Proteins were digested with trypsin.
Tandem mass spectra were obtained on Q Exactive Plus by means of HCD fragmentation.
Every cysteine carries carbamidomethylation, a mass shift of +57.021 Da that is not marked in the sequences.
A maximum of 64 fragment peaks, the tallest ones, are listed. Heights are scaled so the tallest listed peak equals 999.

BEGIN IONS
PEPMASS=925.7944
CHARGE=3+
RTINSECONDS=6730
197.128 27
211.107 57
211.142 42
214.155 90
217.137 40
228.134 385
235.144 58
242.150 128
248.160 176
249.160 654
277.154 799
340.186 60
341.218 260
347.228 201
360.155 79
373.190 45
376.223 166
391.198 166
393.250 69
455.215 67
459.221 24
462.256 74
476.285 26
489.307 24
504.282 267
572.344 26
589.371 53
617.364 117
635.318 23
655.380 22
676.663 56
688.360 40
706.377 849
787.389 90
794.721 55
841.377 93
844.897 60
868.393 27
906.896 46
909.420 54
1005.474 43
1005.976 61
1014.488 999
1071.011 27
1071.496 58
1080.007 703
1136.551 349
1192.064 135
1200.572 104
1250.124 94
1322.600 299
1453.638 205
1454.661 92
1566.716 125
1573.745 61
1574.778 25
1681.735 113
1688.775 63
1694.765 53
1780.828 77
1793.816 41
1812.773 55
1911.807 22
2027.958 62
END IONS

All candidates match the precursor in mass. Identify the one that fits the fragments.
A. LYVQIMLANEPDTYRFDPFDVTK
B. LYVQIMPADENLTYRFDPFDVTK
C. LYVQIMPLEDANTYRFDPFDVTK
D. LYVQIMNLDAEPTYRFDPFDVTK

C
Per candidate, the matched b and y ions number 14 for A, 14 for B, 18 for C and 14 for D.

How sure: confident, 99%
Annotation:
mz,ion
248.160,y2
347.228,y3
462.256,y4
706.377,y6
787.389,y13^2
1688.775,y14
844.897,y14^2
909.420,y15^2
2027.958,y17
1014.488,y17^2
1080.007,y18^2
1136.551,y19^2
1200.572,y20^2
1250.124,y21^2
277.154,b2
376.223,b3
504.282,b4
617.364,b5
688.360,y6-H2O
635.318,y10-H2O^2
1005.474,y17-H2O^2
1005.976,y17-NH3^2
1071.011,y18-H2O^2
1071.496,y18-NH3^2
1192.064,y20-NH3^2
249.160,a2
476.285,a4
589.371,a5
211.142,internal PL
214.155,internal QI-CO
228.134,internal VQ
242.150,internal QI
340.186,internal PLE
341.218,internal VQI
360.155,internal FDP
373.190,internal QIM
391.198,internal YVQ
455.215,internal PLED
459.221,internal PFDV